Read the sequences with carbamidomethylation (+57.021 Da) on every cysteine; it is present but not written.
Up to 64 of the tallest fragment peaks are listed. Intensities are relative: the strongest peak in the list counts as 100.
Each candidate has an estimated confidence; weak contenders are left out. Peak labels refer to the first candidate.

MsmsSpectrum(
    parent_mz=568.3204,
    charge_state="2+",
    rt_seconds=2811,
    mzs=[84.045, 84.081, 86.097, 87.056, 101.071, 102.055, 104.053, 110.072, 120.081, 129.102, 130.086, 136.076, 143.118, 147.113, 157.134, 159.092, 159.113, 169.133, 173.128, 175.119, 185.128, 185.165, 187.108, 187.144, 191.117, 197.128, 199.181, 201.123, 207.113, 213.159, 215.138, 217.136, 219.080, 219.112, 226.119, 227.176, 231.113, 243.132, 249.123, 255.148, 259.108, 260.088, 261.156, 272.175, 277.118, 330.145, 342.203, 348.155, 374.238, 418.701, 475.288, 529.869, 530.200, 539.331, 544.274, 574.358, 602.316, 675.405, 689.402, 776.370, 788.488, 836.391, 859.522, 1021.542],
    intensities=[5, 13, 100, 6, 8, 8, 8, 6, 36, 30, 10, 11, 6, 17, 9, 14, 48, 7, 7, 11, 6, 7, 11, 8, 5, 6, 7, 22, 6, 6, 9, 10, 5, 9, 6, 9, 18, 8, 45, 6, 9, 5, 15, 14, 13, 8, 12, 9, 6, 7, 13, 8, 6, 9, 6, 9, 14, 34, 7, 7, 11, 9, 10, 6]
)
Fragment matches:
84.045: imm E-H2O
84.081: imm K-NH3
86.097: imm L/I
87.056: imm N
102.055: a1
120.081: imm F
129.102: y1-H2O
130.086: y1-NH3
147.113: y1
157.134: int(AI-CO)
173.128: int(TV-CO)
185.128: int(AI)
187.144: int(IT-CO)
191.117: int(FA-CO)
197.128: int(IT-H2O)
201.123: int(TV)
215.138: int(IT)
219.112: int(FA)
249.123: a2
259.108: b2-H2O
261.156: y2
277.118: b2
330.145: b3-H2O
348.155: b3
374.238: y3
475.288: y4
544.274: b5-H2O
574.358: y5
675.405: y6
788.488: y7
859.522: y8
Possible peptides: {"EFAITVTINK": 0.99}
Mods: none | Molecular formula: C52H86N12O16 | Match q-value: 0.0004 | Source protein: Large ribosomal subunit protein bL9m (PSYICH_LOCUS11405, A0A9P0GF91) | Organism: Psylliodes chrysocephalus

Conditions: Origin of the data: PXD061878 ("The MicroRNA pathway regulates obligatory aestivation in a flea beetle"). In terms of species, the sample is from Psylliodes chrysocephalus. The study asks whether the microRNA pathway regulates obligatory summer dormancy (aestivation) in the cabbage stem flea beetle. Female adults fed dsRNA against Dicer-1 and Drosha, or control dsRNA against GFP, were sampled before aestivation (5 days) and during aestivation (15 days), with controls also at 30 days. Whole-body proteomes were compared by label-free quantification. Sample conditions: material: whole body, adult females (pool of 4). Protein cleavage by trypsin. Instrument = Q Exactive; fragmentation = HCD.